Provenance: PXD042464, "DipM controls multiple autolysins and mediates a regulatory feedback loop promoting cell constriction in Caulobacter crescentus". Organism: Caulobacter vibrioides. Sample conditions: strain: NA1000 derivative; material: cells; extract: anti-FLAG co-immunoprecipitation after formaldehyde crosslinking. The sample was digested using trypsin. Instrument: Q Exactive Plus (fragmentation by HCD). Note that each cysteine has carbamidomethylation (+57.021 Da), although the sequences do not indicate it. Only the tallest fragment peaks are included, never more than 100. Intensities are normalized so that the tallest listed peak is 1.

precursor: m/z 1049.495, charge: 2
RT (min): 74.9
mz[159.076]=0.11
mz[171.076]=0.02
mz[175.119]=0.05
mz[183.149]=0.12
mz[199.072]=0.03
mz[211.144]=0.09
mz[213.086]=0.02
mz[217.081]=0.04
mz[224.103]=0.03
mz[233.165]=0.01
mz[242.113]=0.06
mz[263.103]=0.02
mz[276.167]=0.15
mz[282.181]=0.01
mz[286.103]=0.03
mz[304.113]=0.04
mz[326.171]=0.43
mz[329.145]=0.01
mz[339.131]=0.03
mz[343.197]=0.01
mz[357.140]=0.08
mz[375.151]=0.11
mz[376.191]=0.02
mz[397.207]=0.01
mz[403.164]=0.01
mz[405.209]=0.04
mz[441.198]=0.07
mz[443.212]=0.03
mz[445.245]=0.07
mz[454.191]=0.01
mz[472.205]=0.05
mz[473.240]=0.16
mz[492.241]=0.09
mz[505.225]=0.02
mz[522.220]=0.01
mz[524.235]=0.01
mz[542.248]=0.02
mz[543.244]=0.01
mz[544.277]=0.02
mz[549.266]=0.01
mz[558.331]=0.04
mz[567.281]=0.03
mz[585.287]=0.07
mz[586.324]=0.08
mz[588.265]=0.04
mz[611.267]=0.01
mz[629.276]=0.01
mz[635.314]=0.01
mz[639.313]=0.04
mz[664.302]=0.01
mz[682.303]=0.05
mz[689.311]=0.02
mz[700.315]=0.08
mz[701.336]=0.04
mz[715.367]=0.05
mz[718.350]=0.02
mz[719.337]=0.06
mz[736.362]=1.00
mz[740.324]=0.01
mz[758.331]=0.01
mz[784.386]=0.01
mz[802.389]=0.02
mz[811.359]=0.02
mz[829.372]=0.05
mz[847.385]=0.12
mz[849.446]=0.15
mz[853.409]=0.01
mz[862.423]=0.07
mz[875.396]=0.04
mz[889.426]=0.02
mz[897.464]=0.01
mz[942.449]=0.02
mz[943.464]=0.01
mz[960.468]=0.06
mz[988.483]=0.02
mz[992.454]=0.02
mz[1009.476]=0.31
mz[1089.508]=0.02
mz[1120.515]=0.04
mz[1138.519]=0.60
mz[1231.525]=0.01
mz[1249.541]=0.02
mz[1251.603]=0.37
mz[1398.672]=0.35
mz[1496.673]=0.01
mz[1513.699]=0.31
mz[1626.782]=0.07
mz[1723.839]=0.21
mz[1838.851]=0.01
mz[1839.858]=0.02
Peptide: ASTDPLDFIECIPFSETR
Estimated confidence: 99%
Modified residues: only the fixed ones
Chemical formula: C92H140N22O32S
Intensity explained: 90%
Bond coverage: 16 of 17
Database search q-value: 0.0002
Protein match: Soluble lytic murein transglycosylase SdpA (sdpA, A0A0H3C7P1)
Neutral mass: 2096.975 Da
Cleavage: one end was not made by the enzyme
Ions assigned: 736.362 y6; 1138.519 y9; 326.171 DPL internal; 1251.603 y10; 1398.672 y11; 1009.476 y8; 1513.699 y12; 1723.839 y14; 473.240 PLDF internal; 276.167 y2; 849.446 y7; 183.149 PL-CO internal; 847.385 b8; 159.076 b2; 375.151 b4; 492.241 y4; 211.144 PL internal; 700.315 b7; 357.140 b4-H2O; 586.324 PLDFI internal; 441.198 DPLD internal; 1626.782 y13; 445.245 IPFS internal; 862.423 y14^2+; 585.287 b6; 960.468 b9; 242.113 b3-H2O; 719.337 y6-NH3; 175.119 y1; 829.372 b8-H2O; 682.303 b7-H2O; 472.205 b5; 715.367 PLDFIE internal; 304.113 STD internal; 1120.515 y9-H2O; 405.209 y3; 639.313 y5; 217.081 TD internal; 286.103 STD-H2O internal; 199.072 TD-H2O internal; 567.281 b6-H2O; 942.449 b9-H2O; 263.103 DF internal; 1089.508 b10; 1839.858 y15 isotope; 718.350 y6-H2O; 213.086 DP internal; 1249.541 b11; 992.454 y8-NH3; 403.164 IEC internal; 853.409 y14-H2O^2+; 1838.851 y15; 454.191 b5-H2O; 1496.673 y12-NH3; 1231.525 b11-H2O